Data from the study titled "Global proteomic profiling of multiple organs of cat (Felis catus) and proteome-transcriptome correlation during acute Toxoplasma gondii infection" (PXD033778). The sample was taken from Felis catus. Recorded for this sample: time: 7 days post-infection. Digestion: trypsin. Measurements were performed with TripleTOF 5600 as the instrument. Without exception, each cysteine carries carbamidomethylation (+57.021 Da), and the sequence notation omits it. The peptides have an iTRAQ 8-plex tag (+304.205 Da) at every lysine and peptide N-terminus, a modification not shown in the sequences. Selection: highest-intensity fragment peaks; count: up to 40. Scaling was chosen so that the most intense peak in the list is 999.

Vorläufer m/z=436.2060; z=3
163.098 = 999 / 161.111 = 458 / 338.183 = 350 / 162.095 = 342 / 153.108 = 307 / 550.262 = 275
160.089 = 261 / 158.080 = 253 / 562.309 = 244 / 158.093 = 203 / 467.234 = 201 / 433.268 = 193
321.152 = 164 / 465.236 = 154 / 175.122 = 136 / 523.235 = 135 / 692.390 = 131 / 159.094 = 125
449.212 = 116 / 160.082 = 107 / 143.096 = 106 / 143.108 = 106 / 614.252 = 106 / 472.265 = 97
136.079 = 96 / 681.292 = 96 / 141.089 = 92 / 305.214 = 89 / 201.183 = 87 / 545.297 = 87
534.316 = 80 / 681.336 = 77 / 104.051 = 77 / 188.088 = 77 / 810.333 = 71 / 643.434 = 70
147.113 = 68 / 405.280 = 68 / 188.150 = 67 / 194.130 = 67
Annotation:
104.051: M immonium
158.093: y1-NH3+
175.122: y1+
305.214: intact tag
321.152: y2-NH3+
338.183: y2+
405.280: a1+
433.268: b1+
449.212: y3-H2O+
467.234: y3+
534.316: a2+
545.297: b2-NH3+
550.262: y4-CH4SO+
562.309: b2+
614.252: y4+
Sequences that fit:
  QEMM[Oxidation]EYR: 75%
  QEM[Oxidation]MEYR: 20%
Protein match: Desmin (DES, A0ABI7XZW9); Precursor neutral mass: 1305.596 Da